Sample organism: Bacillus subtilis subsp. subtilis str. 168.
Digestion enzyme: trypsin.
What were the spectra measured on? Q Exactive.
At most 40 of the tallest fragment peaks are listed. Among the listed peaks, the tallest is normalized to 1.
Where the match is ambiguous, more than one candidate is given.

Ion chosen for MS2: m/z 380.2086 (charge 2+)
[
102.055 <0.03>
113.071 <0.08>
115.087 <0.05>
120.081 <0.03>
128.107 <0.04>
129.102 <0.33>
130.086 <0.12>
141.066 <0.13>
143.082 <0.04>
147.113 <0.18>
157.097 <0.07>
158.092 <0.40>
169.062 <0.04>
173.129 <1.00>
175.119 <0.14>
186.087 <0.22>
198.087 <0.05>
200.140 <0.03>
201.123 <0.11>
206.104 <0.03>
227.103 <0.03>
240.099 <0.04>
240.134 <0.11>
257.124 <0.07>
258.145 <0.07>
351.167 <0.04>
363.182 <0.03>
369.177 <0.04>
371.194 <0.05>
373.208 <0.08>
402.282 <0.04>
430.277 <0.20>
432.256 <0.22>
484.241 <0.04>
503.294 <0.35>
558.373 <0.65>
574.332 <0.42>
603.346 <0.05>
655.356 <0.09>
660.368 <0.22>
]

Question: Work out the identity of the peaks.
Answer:
175.119 y1
432.256 y4
503.294 y5
574.332 y6
186.087 b2
257.124 b3
169.062 b2-NH3
240.099 b3-NH3
158.092 a2
240.134 internal GSL-H2O
258.145 internal GSL

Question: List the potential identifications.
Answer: NAAAGSLR - 98%

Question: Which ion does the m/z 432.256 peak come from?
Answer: The annotation at m/z 432.256 is y4, which stands for the last 4 residues (GSLR), charge 1+.

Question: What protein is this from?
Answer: DNA ligase (ligA, O31498), residues 198 to 205.